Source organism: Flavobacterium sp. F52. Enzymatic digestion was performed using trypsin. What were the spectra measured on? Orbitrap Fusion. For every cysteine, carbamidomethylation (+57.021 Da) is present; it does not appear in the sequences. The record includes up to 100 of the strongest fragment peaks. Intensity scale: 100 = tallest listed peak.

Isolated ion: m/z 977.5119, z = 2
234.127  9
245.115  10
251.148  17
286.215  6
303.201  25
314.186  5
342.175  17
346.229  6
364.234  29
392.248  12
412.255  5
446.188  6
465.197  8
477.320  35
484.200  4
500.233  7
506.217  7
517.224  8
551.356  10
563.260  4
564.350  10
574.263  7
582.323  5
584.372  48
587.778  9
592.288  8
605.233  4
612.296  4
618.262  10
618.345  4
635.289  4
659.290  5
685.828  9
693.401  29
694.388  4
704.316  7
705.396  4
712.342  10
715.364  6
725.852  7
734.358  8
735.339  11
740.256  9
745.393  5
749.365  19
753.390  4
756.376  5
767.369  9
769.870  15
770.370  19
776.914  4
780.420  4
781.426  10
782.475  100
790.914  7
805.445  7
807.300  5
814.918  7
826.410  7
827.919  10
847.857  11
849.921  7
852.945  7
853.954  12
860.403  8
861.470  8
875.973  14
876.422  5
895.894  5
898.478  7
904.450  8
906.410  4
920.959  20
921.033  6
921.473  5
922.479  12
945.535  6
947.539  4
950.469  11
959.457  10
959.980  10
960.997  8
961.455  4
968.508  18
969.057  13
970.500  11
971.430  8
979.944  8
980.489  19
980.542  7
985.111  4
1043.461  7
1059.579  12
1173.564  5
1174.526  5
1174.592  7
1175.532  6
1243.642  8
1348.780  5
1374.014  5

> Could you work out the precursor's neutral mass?
From (m/z − 1.00728) × 2 we get 1953.009 Da.

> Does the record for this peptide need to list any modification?
Negative.

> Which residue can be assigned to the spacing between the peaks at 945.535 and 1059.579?
The step is 114.044; asparagine (N) has residue mass 114.043 and matches it.

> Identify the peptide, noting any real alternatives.
1) IHLLSESDNYPTPALVGK, near certain, 99%

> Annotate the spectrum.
{"y3": 303.201, "y6": 584.372, "y8": 782.475, "y9": 945.535, "y10": 1059.579, "y11": 1174.592, "y17++": 920.959, "b2": 251.148, "b3": 364.234, "b4": 477.320, "b5": 564.350, "b6": 693.401, "b7": 780.420, "b12++": 685.828, "b13++": 734.358, "b14++": 769.870, "b15++": 826.410, "b17++": 904.450, "y12-H2O": 1243.642, "b3-H2O": 346.229, "b13-NH3++": 725.852, "p-H2O++": 968.508, "b14++ 13C": 770.370}